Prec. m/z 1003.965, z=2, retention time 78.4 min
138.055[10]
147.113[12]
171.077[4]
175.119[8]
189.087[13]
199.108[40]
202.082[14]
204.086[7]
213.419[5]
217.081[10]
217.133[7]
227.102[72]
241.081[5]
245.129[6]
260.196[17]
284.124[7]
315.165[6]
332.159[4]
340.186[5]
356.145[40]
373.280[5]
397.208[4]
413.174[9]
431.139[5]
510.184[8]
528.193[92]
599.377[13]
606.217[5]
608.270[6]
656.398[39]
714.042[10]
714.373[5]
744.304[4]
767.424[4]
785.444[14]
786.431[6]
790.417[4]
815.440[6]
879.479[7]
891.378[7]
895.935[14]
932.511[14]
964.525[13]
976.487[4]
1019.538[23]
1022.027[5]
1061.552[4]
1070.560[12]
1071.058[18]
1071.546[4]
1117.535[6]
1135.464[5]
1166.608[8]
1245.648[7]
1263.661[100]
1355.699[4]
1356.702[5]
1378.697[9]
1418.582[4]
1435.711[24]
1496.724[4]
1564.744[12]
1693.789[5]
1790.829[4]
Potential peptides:
#1 SEPEEGDPFSFEGPEIIK (prob. 0.99)
Mods: none
Formula: C90H131N19O33
Monoisotopic mass: 2005.9157 Da
Share of listed intensity explained: 74%
Backbone bonds with an ion: 15 of 17
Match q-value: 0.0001
Order not fixed by the main ion series: S1-E2, P14-E15
Ions assigned: {"y11": 1263.661, "int. PEEGD": 528.193, "int. EP": 227.102, "int. EP-CO": 199.108, "int. EPE": 356.145, "y6": 656.398, "y13": 1435.711, "y9": 1019.538, "y2": 260.196, "y8": 932.511, "y7": 785.444, "y16^2+": 895.935, "a2": 189.087, "y5": 599.377, "y14": 1564.744, "y1": 147.113, "b2": 217.081, "y12": 1378.697, "y10": 1166.608, "int. EGP": 284.124, "y11-H2O": 1245.648, "int. PF-CO": 217.133, "int. PF": 245.129, "int. PFSFE": 608.270, "y3": 373.280, "int. PEI": 340.186, "int. EEGD": 431.139, "y15": 1693.789, "int. GPEI": 397.208, "y7-H2O": 767.424, "int. PFS": 332.159, "y16": 1790.829}

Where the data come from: organism=Dreissena polymorpha. Proteins were cut into peptides with trypsin. Spectra were acquired on Q Exactive HF.